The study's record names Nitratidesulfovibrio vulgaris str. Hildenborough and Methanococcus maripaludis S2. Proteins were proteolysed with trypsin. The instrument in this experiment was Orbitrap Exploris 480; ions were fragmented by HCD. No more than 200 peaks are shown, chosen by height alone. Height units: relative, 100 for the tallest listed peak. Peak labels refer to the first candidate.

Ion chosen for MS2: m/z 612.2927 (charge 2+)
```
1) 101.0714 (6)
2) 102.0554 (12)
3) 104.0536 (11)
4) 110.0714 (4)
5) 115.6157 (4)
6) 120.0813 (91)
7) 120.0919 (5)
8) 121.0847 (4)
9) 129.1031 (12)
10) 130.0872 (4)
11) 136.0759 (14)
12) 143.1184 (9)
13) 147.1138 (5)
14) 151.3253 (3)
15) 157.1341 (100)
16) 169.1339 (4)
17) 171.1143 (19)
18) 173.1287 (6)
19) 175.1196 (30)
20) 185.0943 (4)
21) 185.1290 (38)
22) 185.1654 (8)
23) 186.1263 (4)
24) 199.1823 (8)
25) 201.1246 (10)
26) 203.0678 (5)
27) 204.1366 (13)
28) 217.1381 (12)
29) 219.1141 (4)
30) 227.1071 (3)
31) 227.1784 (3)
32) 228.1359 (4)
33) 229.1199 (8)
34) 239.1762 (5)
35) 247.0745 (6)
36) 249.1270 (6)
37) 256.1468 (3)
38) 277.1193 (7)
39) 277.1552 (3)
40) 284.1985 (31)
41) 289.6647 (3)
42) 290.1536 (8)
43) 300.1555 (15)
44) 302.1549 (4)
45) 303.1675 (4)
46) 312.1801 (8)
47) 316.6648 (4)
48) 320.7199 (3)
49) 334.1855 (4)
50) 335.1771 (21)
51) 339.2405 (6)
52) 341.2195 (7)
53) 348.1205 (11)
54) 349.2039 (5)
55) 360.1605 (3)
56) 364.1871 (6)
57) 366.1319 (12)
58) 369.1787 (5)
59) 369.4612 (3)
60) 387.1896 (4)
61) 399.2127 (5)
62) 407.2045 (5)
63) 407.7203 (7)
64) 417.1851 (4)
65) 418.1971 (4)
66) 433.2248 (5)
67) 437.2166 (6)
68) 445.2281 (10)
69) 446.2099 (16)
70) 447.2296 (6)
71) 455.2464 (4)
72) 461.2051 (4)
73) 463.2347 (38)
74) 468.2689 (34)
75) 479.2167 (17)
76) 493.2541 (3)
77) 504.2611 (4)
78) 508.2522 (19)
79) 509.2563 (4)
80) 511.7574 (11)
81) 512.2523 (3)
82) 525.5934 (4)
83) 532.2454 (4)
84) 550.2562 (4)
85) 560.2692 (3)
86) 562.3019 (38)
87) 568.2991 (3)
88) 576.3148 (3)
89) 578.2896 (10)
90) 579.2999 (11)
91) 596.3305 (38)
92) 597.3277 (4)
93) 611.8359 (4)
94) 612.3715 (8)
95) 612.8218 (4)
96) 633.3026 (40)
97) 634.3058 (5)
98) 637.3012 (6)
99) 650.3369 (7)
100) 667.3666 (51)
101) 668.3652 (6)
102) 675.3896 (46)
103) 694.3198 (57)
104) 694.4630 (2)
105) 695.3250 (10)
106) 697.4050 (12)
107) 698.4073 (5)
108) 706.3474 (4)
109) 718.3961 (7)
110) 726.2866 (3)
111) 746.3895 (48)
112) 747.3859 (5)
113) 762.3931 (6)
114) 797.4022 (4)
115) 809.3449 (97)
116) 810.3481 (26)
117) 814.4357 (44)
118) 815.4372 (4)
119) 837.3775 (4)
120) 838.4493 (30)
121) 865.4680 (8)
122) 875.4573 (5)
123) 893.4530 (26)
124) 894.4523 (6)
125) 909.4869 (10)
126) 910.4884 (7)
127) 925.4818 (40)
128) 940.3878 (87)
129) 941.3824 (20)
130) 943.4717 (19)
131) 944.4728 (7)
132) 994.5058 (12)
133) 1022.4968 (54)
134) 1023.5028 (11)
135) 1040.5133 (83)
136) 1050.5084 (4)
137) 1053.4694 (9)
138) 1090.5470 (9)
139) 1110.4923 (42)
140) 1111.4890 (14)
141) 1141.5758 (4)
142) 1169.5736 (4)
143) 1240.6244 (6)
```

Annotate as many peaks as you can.
y1 = 175.12; y3 = 437.22; y4 = 508.25; y5 = 637.30; y6 = 694.32; y7 = 809.34; y8 = 940.39; y9 = 1053.47; y10 = 1110.49; b2 = 171.11; b3 = 284.20; b5-H2O = 512.25; a2 = 143.12; GLM internal = 302.15; LMD internal = 360.16; GLMD internal = 417.19; Imm-E = 102.06; Imm-M = 104.05; Imm-F = 120.08; Imm-F 13C = 121.08; y4 13C = 509.26; y6 13C = 695.33; y7 13C = 810.35; y10 13C = 1111.49

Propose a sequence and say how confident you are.
LGLMDGEAFDR, firm, 99%
Probable second peptide in the scan: SRYPELFEFAQGVHR (3+, m/z 612.65): y2 = 312.18; b3 = 407.20; y4 = 468.27; b4 = 504.26; y5 = 596.33; b5 = 633.30; y6 = 667.37; b6 = 746.39; y7 = 814.44; b7 = 893.45; b8 = 1022.50; y9 = 1090.55; b9 = 1169.57